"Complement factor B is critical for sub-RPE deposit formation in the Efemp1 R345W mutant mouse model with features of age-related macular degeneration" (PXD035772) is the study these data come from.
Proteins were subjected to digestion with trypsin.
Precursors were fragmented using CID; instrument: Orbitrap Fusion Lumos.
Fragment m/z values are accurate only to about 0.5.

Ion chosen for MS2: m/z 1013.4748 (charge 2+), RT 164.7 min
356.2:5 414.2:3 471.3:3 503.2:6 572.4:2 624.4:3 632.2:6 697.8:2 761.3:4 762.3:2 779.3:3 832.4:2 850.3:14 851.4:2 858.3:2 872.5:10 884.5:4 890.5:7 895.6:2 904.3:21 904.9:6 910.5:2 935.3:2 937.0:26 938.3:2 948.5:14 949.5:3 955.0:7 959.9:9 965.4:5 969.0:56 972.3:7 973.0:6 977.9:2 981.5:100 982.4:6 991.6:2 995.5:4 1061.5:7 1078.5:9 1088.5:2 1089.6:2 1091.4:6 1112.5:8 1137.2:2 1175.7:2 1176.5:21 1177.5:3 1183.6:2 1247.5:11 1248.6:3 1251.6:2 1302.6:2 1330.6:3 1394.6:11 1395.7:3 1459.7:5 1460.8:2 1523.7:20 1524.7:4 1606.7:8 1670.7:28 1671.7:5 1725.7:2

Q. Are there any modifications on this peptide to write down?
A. Yes. Mods: a TMT 6/10/11-plex tag on the N-terminus and oxidation on M5.

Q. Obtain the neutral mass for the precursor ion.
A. 2024.935 Da; that is (m/z − 1.00728) times 2.

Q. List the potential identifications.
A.
- [TMT6plex]-AGLTM[Oxidation]NDIDAFEFHEA [0.99]

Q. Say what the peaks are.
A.
ion	m/z
y3	356.2
b3	471.3
y4	503.2
b4	572.4
y5	632.2
y6-H2O	761.3
y6-H2O isotope	762.3
y6	779.3
y7-H2O	832.4
y7	850.3
y7 isotope	851.4
b14++	904.3
b7	948.5
b7 isotope	949.5
b15-H2O++	959.9
y8	965.4
b15++	969.0
b8	1061.5
y9	1078.5
b9	1176.5
b9 isotope	1177.5
b10	1247.5
b10 isotope	1248.6
b11	1394.6
b11 isotope	1395.7
b12	1523.7
b12 isotope	1524.7
b13	1670.7
b13 isotope	1671.7
y15	1725.7

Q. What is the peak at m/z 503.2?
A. m/z 503.2 is y4: the last 4 residues (FHEA), charge 1+.

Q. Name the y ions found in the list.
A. y3, y4, y5, y6, y7, y8, y9 and y15.

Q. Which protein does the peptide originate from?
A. Trifunctional enzyme subunit beta, mitochondrial (Hadhb, Q99JY0), residues 367 to 382.

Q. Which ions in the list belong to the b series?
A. b3, b4, b7, b8, b9, b10, b11, b12, b13, b14 and b15.